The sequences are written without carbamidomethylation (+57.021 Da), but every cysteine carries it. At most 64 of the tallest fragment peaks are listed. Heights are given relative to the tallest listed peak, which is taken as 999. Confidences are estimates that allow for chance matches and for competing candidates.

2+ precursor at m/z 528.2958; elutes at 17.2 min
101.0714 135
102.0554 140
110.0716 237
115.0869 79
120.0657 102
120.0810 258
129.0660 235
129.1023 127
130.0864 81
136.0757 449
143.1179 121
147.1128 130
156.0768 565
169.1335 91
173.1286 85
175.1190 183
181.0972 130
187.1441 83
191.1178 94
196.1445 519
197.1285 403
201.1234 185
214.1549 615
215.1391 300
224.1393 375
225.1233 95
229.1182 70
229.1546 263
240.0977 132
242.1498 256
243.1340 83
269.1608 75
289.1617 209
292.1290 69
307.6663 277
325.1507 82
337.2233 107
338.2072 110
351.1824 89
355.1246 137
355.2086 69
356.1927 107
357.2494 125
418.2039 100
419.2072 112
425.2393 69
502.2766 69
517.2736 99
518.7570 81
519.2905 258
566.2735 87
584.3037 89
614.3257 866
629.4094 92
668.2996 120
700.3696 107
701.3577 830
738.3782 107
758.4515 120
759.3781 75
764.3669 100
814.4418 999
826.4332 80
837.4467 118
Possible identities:
1. QIISPVENR [firm, 99%]
Share of listed intensity explained: 53%; Backbone bonds with an ion: 7 of 8; Neutral mass: 1054.577 Da; Peptide ends: one end was not made by the enzyme; Stretches of unproven order: Q1-I2
Peak labels:
814.4418 → y7
614.3257 → y5
701.3577 → y6
214.1549 → a2
197.1285 → int(PV)
224.1393 → b2-H2O
307.6663 → y5²⁺
519.2905 → precursor-H2O²⁺
242.1498 → b2
289.1617 → y2
201.1234 → int(IS)
175.1190 → y1
102.0554 → immonium E
101.0714 → a1
338.2072 → b3-NH3
337.2233 → b3-H2O
418.2039 → y3
517.2736 → y4
225.1233 → b2-NH3
169.1335 → int(PV-CO)
351.1824 → y6²⁺
173.1286 → int(IS-CO)
229.1182 → int(VE)
425.2393 → b4-NH3

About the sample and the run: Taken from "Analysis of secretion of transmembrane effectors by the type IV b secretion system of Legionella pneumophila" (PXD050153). The sample originates from Legionella pneumophila. enzyme=trypsin. Setup: Q Exactive, HCD.